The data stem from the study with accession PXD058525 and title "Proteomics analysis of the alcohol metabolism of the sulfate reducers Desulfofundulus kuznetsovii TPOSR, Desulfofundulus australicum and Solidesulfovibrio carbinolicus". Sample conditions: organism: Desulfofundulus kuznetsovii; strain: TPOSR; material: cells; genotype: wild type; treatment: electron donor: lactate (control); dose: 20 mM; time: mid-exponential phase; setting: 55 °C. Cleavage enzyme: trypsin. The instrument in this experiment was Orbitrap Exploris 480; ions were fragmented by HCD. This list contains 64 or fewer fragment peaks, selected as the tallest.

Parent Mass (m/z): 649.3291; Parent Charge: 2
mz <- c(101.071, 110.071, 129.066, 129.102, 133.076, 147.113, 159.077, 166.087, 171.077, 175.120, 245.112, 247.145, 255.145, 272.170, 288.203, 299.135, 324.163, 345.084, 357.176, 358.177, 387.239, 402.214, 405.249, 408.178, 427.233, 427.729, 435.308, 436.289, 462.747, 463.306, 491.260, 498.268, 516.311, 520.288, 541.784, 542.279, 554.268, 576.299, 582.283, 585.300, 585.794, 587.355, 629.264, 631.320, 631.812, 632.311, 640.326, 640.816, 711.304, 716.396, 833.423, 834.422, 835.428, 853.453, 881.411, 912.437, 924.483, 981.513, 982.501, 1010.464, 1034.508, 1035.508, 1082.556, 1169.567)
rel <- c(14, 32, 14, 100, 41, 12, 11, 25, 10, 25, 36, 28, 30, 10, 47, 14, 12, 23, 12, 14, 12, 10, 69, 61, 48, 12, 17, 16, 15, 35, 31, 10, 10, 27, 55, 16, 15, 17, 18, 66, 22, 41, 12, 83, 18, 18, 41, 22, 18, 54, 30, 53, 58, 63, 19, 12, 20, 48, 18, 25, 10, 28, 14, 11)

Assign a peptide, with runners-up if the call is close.
GASTGAHEAVELR
Reliability: very strong

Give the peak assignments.
101.071 = a2, 110.071 = imm. H, 129.066 = b2, 159.077 = AS internal, 175.120 = y1, 288.203 = y2, 299.135 = b4-H2O, 427.233 = y7^2, 462.747 = y8^2, 491.260 = y9^2, 516.311 = y4, 541.784 = y10^2, 576.299 = y11-H2O^2, 585.300 = y11^2, 587.355 = y5, 640.326 = prec-H2O^2, 640.816 = prec-NH3^2, 711.304 = b8, 716.396 = y6, 853.453 = y7, 881.411 = b10, 924.483 = y8, 981.513 = y9, 1010.464 = b11, 1082.556 = y10

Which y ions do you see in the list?
y1, y2, y4, y5, y6, y7, y8, y9, y10 and y11.

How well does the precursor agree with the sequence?
That is an error of +1.1 ppm, since the calculated m/z is 649.3284.

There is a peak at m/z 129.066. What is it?
m/z 129.066 is b2: the first 2 residues (GA), charge 1+.

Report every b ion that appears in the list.
b2, b8, b10 and b11.